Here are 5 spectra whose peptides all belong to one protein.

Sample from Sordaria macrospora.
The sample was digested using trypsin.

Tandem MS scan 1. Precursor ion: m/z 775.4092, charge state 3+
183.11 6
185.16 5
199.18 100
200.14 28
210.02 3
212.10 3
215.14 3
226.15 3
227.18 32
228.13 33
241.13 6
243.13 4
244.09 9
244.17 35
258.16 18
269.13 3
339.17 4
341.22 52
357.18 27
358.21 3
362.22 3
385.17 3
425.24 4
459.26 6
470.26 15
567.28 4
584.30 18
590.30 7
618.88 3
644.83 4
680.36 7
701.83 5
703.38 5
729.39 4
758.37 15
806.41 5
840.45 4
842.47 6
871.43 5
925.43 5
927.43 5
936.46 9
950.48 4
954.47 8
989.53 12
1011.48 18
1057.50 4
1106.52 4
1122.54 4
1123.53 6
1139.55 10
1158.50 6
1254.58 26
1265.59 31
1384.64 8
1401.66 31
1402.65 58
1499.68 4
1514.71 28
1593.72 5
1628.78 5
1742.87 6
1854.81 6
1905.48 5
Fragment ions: a2 (199.18) | int(IN-CO) (200.14) | int(NP) (212.10) | int(LE-CO) (215.14) | y2-H2O (226.15) | b2 (227.18) | int(IN) (228.13) | int(LE) (243.13) | int(EN) (244.09) | y2 (244.17) | b3 (341.22) | int(NLE) (357.18) | y3 (358.21) | y4 (459.26) | int(INLE) (470.26) | y5 (590.30) | b6-NH3 (680.36) | y6 (703.38) | y7 (840.45) | y15^2 (871.43) | y16-NH3^2 (927.43) | y8-H2O (936.46) | y8 (954.47) | y10-NH3 (1122.54) | y10 (1139.55) | y11 (1254.58) | y12-NH3 (1384.64) | y12 (1401.66)
Proposed peptides:
  LINLENLIFDQGNHLMTNPK (confident, 99%)

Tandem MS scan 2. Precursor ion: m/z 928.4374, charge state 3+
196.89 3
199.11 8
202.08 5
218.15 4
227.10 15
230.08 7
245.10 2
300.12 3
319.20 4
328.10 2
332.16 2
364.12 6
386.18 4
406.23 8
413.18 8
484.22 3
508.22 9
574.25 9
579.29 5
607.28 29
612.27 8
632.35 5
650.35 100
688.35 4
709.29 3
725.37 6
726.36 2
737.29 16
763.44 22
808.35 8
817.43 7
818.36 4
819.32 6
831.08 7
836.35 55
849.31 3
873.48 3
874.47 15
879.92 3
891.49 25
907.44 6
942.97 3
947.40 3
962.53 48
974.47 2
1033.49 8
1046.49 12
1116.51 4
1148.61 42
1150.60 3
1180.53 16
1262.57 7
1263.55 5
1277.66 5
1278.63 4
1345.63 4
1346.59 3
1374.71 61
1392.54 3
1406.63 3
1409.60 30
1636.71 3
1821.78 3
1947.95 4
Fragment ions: int(PE-CO) (199.11) | a2 (202.08) | y2 (218.15) | int(PE) (227.10) | b2 (230.08) | int(M(ox)P) (245.10) | int(DPS) (300.12) | y3 (319.20) | int(PFS) (332.16) | int(SEM(ox)) (364.12) | int(WAQ) (386.18) | y4 (406.23) | int(PEW) (413.18) | int(PEWA) (484.22) | int(PSDAH) (508.22) | int(PISEM(ox)) (574.25) | int(PSDAHV) (607.28) | int(PEWAQ) (612.27) | y6-H2O (632.35) | y6 (650.35) | a7 (709.29) | int(PEWAQI) (725.37) | b7 (737.29) | y7 (763.44) | b15^2 (818.36) | b8-NH3 (819.32) | b8 (836.35) | y8-H2O (873.48) | y8-NH3 (874.47) | y8 (891.49) | y9 (962.53) | y17^2 (974.47) | b10 (1046.49) | y10 (1148.61) | b21-H2O^2 (1180.53) | b12 (1262.57) | y11 (1277.66) | y12 (1374.71) | b13 (1409.60) | b16 (1821.78) | y17 (1947.95)
Proposed peptides:
  NDPSDAHVPISEM(ox)PEWAQIPFSTAK (confident, 99%)

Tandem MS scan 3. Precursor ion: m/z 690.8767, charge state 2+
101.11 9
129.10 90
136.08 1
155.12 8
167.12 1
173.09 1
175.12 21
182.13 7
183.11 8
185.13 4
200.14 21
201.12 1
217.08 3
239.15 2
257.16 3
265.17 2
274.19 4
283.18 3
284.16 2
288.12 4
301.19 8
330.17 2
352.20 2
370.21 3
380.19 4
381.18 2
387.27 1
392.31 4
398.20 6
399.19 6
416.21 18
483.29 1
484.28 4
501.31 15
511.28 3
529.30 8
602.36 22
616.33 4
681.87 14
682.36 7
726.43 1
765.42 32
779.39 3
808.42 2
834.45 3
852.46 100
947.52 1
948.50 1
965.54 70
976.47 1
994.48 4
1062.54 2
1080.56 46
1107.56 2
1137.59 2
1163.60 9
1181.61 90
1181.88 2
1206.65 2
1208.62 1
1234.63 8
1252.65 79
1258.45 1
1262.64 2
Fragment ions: a1 (101.11) | immonium Y (136.08) | int(AT) (173.09) | y1 (175.12) | b2-H2O (182.13) | b2-NH3 (183.11) | b2 (200.14) | int(LS) (201.12) | int(TD) (217.08) | y2-NH3 (257.16) | y2 (274.19) | b3-H2O (283.18) | b3-NH3 (284.16) | int(ATD) (288.12) | b3 (301.19) | int(TDL) (330.17) | y3 (387.27) | b4-H2O (398.20) | b4-NH3 (399.19) | b4 (416.21) | a5 (501.31) | b5-H2O (511.28) | b5 (529.30) | y5 (602.36) | b6 (616.33) | precursor-H2O^2 (681.87) | precursor-NH3^2 (682.36) | y6 (765.42) | b7 (779.39) | y7-H2O (834.45) | y7 (852.46) | y8-H2O (947.52) | y8 (965.54) | b9-H2O (976.47) | b9 (994.48) | y9 (1080.56) | b10 (1107.56) | y10-H2O (1163.60) | y10 (1181.61) | y11-H2O (1234.63) | y11 (1252.65)
Proposed peptides:
  KATDLSYTNLVR (confident, 99%)

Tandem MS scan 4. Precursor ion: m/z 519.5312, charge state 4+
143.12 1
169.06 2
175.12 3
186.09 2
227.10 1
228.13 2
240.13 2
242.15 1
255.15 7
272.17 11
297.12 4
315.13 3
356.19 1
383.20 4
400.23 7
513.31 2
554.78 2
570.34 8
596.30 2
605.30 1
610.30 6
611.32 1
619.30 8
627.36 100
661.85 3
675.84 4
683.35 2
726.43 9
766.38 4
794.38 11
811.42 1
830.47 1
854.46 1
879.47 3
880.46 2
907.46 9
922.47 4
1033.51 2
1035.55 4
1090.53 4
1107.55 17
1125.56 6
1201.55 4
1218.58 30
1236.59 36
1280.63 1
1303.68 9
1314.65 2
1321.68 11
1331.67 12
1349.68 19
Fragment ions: b2-H2O (169.06) | y1 (175.12) | int(GQ) (186.09) | int(PE) (227.10) | int(GGL) (228.13) | int(QL) (242.15) | y2-NH3 (255.15) | y2 (272.17) | b3-H2O (297.12) | b3 (315.13) | int(GGLQ) (356.19) | y3-NH3 (383.20) | y3 (400.23) | y4 (513.31) | y5 (570.34) | y6 (627.36) | y7 (726.43) | b8 (922.47) | b9-H2O (1033.51) | b10-H2O (1090.53) | b11-H2O (1218.58) | b11 (1236.59) | a12 (1321.68) | b12-H2O (1331.67) | b12 (1349.68)
Proposed peptides:
  EGQKPERPEGQLVGGLQPR (confident, 99%)

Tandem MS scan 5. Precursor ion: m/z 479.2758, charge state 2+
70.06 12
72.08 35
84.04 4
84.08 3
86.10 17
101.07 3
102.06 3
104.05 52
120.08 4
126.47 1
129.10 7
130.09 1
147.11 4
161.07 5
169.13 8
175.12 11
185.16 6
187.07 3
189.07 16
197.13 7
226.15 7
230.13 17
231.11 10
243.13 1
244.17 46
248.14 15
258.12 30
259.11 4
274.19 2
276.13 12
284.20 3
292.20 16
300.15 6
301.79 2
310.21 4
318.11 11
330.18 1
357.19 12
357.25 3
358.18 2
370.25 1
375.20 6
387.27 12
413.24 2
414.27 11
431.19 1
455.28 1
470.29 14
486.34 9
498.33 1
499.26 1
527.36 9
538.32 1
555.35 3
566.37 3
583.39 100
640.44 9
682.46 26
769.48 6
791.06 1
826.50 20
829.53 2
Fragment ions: immonium P (70.06) | immonium E-H2O (84.04) | immonium K-NH3 (84.08) | immonium L/I (86.10) | immonium E (102.06) | immonium M (104.05) | y1-H2O (129.10) | y1-NH3 (130.09) | y1 (147.11) | a2 (161.07) | b2 (189.07) | y2-H2O (226.15) | y2 (244.17) | int(LLG) (284.20) | int(GEL) (300.15) | b3 (318.11) | y3 (357.25) | int(GELL) (413.24) | y4 (414.27) | b4 (431.19) | y5 (527.36) | y6 (640.44) | y7 (769.48) | y8 (826.50)
Proposed peptides:
  MGELLGLPK (confident, 99%)
Probably mixed in: QFVPVLVR, 2+, precursor 479.30. Ions: y1 (175.12) | y2 (274.19) | b2 (276.13) | b3 (375.20) | y3 (387.27) | y4 (486.34) | y5 (583.39) | y6 (682.46) | y7 (829.53)

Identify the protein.
RNA helicase (SMACR_04342, A0A8S9A3V3).